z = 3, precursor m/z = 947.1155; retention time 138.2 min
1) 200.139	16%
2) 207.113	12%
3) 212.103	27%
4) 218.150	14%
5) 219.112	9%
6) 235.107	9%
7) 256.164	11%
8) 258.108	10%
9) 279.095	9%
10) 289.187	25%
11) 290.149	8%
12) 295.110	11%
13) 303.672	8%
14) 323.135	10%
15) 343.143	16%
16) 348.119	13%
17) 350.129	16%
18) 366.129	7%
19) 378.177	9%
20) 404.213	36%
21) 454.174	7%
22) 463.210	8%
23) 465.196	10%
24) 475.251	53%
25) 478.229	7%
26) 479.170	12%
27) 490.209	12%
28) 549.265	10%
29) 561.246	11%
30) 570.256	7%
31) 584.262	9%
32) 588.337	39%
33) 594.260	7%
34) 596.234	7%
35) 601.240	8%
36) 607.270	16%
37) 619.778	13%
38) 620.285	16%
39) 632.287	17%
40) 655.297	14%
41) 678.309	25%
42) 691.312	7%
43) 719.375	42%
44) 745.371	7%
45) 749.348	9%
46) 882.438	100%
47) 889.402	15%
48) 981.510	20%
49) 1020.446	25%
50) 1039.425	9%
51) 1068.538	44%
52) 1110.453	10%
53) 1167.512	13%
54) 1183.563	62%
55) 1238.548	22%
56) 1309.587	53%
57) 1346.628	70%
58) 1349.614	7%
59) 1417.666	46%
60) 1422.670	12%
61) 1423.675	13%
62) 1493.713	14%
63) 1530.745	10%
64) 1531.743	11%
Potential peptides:
#1 AKYGEEPNMFAALAYDSVYMIADAAK (99%)
Modifications: none | Calculated monoisotopic mass: 2838.3245 Da | Matched intensity: 86% | Backbone bonds with an ion: 20 of 25 | Residues the ladder does not order: A1-K2, Y3-E5, P7-N8, A25-K26
Ions assigned: 218.150: y2, 289.187: y3, 404.213: y4, 475.251: y5, 588.337: y6, 719.375: y7, 882.438: y8, 981.510: y9, 1068.538: y10, 1183.563: y11, 1346.628: y12, 1417.666: y13, 1530.745: y14, 200.139: b2, 549.265: b5, 678.309: b6, 889.402: b8, 1020.446: b9, 1167.512: b10, 584.262: b10 2+, 1238.548: b11, 619.778: b11 2+, 1309.587: b12, 655.297: b12 2+, 1422.670: b13, 1493.713: b14, 207.113: internal-AY-CO, 212.103: internal-PN, 219.112: internal-FA, 235.107: internal-AY, 256.164: internal-AAL, 258.108: internal-ADA, 279.095: internal-YD, 290.149: internal-FAA, 295.110: internal-YM, 343.143: internal-PNM, 348.119: internal-YDS-H2O, 366.129: internal-YDS, 465.196: internal-YDSV, 478.229: internal-KYGE, 490.209: internal-PNMF, 561.246: internal-PNMFA, 632.287: internal-PNMFAA, 620.285: b11 2+ isotope, 1423.675: b13 isotope, 1531.743: y14 isotope

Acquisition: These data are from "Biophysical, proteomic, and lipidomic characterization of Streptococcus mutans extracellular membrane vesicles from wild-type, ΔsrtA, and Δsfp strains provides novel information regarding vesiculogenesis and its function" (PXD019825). Taxon: Streptococcus mutans serotype C. The sample: material: cytoplasmic membrane; medium: Terleckyj defined medium; genotype: wild type. The enzyme used for digestion was trypsin. Instrument for these spectra: Q Exactive HF.